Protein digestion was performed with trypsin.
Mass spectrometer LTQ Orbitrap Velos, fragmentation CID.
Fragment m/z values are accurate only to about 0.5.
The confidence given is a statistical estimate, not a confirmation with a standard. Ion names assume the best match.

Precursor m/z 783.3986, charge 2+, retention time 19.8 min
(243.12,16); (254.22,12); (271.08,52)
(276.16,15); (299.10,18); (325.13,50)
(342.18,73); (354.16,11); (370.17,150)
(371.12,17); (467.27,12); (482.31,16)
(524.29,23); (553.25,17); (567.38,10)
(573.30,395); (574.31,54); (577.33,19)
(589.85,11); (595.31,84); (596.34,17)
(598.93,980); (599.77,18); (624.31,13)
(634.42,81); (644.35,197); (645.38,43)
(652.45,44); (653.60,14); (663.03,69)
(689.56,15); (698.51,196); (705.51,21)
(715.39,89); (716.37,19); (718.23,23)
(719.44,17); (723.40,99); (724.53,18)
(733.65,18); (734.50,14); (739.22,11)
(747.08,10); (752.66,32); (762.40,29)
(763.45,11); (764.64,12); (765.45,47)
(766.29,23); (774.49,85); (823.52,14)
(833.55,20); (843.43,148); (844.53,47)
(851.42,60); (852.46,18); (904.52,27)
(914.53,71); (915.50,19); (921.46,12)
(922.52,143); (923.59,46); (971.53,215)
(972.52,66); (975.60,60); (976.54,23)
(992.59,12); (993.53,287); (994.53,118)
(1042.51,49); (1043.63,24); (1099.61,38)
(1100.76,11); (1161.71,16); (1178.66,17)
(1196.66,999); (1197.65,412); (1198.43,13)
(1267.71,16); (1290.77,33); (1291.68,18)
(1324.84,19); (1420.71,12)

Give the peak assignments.
271.08  a4
342.18  a5
370.17  b5
371.12  b5 isotope
524.29  b7
573.30  y5
574.31  y5 isotope
595.31  b8
596.34  b8 isotope
598.93  y14++
634.42  y15++ or b9-H2O
644.35  y6
645.38  y6 isotope
652.45  b9
653.60  b9 isotope
663.03  y16++
698.51  y17++
705.51  b10-H2O
715.39  y7
716.37  y7 isotope
723.40  b10
724.53  b10 isotope
762.40  b11-H2O
763.45  b11-H2O isotope
774.49  precursor-H2O++
843.43  y9
844.53  y9 isotope
851.42  b12
852.46  b12 isotope
904.52  b13-H2O
914.53  y10
915.50  y10 isotope
922.52  b13
923.59  b13 isotope
971.53  y11
972.52  y11 isotope
975.60  b14-H2O
993.53  b14
994.53  b14 isotope
1042.51  y12
1043.63  y12 isotope
1099.61  y13
1100.76  y13 isotope
1196.66  y14
1197.65  y14 isotope
1290.77  b17
1291.68  b17 isotope

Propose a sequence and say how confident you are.
VAAGAPGAGAGAAAPAEEK
Assignment confidence: almost certain

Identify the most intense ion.
What appears at m/z 1196.66 is y14, namely the last 14 residues (PGAGAGAAAPAEEK), charge 1+.